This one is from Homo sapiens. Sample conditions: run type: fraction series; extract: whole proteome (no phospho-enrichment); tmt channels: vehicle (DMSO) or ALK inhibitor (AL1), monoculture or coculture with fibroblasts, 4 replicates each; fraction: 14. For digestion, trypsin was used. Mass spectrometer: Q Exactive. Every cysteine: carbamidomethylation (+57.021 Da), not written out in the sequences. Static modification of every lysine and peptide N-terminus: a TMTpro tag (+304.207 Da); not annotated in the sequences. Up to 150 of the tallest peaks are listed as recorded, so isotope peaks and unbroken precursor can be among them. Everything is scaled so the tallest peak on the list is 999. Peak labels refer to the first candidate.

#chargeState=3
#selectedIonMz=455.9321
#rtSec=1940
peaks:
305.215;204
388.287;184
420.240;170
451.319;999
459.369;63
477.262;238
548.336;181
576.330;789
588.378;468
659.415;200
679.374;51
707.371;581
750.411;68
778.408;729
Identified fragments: 451.319 y1 +K | 588.378 y2 +H | 659.415 y3 +A | 420.240 b1 +D | 477.262 b2 +G | 576.330 b3 +V | 707.371 b4 +M | 778.408 b5 +A | 548.336 a3 | 679.374 a4 | 750.411 a5 | 305.215 whole tag
Likeliest peptide: DGVMAHK (99%)
Modifications: only the fixed ones
Mass error: +1.0 ppm
Cleavages seen: 6 of 6
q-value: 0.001
Measured neutral mass: 1364.774 Da